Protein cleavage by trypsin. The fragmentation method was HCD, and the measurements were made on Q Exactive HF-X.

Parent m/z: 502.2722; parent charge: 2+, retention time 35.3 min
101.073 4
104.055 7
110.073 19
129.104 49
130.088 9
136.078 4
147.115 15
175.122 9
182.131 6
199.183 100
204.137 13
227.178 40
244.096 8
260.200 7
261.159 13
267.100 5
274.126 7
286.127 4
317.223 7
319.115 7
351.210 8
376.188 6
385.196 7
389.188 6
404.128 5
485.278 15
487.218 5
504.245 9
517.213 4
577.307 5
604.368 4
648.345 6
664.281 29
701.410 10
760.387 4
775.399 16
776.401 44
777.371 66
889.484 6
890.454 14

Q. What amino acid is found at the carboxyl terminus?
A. The residue is lysine (K).

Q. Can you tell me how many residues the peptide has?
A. 8 residues.

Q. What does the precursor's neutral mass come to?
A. 1002.530 Da; that is (m/z − 1.00728) times 2.

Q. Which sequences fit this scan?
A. LLLC(+57.02)QDNK
Match probability: 99%
Other candidates: none

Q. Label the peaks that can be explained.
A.
199.183: a2
777.371: y6
129.104: y1-H2O
227.178: b2
664.281: y5
147.115: y1
890.454: y7
261.159: y2
504.245: y4
130.088: y1-NH3
244.096: internal QD
274.126: internal LC(+57.02)
389.188: y6++
376.188: y3
487.218: y4-NH3
404.128: internal C(+57.02)QD
101.073: Imm-Q
517.213: internal LC(+57.02)QD

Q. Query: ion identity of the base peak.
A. m/z 199.183 is labelled a2, which refers to the first 2 residues (LL), charge 1+, minus CO.

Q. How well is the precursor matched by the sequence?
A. From the calculated m/z, 502.2657, an error of +13.0 ppm follows.

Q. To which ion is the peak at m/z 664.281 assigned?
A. What appears at m/z 664.281 is y5, namely the last 5 residues (CQDNK), charge 1+.